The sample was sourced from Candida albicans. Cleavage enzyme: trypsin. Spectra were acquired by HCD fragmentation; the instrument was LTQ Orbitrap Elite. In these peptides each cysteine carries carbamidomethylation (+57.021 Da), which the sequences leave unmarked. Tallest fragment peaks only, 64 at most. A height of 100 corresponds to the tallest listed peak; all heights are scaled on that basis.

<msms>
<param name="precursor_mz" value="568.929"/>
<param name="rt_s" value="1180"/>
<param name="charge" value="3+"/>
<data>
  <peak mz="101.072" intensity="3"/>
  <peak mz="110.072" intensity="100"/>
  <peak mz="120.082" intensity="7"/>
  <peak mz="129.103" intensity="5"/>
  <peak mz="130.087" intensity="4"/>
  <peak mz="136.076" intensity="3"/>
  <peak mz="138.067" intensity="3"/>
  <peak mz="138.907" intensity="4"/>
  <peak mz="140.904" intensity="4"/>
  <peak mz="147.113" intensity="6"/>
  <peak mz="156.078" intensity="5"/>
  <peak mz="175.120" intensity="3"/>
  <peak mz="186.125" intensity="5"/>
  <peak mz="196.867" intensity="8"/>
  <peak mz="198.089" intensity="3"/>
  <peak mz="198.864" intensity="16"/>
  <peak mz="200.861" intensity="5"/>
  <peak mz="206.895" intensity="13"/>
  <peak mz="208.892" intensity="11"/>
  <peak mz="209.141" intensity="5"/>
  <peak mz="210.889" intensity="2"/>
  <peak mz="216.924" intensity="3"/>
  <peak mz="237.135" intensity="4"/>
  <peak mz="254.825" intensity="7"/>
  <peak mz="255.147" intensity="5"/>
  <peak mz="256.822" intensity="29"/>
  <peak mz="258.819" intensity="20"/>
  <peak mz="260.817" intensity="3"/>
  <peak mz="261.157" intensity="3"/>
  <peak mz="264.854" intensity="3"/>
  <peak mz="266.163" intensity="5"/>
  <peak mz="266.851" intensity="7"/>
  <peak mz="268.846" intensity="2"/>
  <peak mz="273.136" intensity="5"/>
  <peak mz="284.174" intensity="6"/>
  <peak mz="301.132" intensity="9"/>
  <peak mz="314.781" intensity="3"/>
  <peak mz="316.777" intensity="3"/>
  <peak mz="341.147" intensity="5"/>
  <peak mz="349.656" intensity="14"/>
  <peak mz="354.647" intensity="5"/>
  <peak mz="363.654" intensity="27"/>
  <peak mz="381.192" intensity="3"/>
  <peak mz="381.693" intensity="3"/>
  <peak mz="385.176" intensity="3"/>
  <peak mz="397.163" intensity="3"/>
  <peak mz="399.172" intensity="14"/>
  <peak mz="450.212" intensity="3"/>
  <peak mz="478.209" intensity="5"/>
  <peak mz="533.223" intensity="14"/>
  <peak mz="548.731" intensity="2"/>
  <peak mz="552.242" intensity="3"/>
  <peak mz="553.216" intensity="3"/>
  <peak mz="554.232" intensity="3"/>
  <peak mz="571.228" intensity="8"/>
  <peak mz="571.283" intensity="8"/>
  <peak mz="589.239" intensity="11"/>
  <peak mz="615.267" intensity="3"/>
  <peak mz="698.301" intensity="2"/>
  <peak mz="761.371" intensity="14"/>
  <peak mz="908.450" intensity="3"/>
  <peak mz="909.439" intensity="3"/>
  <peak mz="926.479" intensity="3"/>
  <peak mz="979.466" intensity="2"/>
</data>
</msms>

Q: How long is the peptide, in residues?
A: 14 amino acid residues.

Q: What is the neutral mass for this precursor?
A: From (m/z − 1.00728) × 3 we get 1703.765 Da.

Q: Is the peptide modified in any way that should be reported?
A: No.

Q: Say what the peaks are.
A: [(147.113, "y1"), (284.174, "y2"), (761.371, "y6"), (381.192, "y6++"), (908.450, "y7"), (301.132, "b2"), (589.239, "b5"), (363.654, "b6++"), (399.172, "b7++"), (129.103, "y1-H2O"), (130.087, "y1-NH3"), (266.163, "y2-H2O"), (397.163, "b3-H2O"), (571.228, "b5-H2O"), (354.647, "b6-H2O++"), (273.136, "a2"), (341.147, "internal PDQ"), (478.209, "internal PDQH"), (615.267, "internal PDQHH"), (101.072, "imm. Q"), (110.072, "imm. H"), (120.082, "imm. F"), (136.076, "imm. Y")]

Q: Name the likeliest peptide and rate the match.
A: HYNSSHAFPDQHHK (very high, 99%)

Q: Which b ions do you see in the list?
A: b2, b5, b6 and b7.

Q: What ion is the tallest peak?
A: Peak at m/z 110.072, assigned imm. H: the immonium ion of histidine.

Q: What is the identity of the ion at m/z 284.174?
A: The identity of the m/z 284.174 peak is y2: the last 2 residues (HK), charge 1+.